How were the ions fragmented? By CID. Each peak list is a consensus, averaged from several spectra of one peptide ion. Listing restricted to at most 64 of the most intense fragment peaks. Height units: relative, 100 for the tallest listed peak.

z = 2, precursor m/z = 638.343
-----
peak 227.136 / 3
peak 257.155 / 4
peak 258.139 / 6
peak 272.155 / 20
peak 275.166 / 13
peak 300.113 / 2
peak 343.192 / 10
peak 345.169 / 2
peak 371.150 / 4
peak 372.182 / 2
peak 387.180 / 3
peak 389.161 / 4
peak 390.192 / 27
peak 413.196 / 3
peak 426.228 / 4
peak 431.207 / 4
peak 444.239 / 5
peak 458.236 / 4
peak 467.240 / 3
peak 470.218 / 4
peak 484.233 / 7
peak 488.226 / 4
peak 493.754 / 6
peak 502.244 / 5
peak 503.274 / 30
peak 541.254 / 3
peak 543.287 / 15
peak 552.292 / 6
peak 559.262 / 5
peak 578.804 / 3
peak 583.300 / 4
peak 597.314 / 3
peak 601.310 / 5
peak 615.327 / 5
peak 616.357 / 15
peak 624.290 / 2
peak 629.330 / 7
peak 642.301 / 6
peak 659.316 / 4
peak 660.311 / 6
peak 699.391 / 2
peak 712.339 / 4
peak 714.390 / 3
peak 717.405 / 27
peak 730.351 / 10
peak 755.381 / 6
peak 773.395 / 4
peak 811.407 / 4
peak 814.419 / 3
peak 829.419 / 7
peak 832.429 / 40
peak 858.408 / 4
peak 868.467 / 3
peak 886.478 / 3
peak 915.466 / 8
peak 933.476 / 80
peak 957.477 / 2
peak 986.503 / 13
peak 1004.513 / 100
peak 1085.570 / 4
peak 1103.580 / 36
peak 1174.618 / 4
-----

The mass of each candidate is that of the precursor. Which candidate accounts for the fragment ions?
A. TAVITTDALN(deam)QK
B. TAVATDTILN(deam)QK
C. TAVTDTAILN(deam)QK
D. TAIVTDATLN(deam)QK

Choice B (TAVATDTILN(deam)QK). Compare the matched b and y ions: 11 for A, 19 for B, 13 for C and 9 for D.

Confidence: 98%
Fragment ions: 257.16 [y2-H2O], 258.14 [y2-NH3], 272.16 [b3], 275.17 [y2], 343.19 [b4], 372.18 [y3-H2O], 387.18 [int. VATD], 389.16 [int. ATDT], 390.19 [y3], 426.23 [b5-H2O], 431.21 [int. TDTI], 444.24 [b5], 458.24 [y8-H2O++], 467.24 [y8++], 493.75 [y9-H2O++], 503.27 [y4], 541.25 [b6-H2O], 543.29 [y10-H2O++], 552.29 [y10++], 559.26 [b6], 578.80 [y11-H2O++], 616.36 [y5], 629.33 [precursor-H2O++], 642.30 [b7-H2O], 660.31 [b7], 699.39 [y6-H2O], 717.41 [y6], 755.38 [b8-H2O], 773.40 [b8], 814.42 [y7-H2O], 832.43 [y7], 868.47 [b9-H2O], 886.48 [b9], 915.47 [y8-H2O], 933.48 [y8], 986.50 [y9-H2O], 1004.51 [y9], 1085.57 [y10-H2O], 1103.58 [y10], 1174.62 [y11]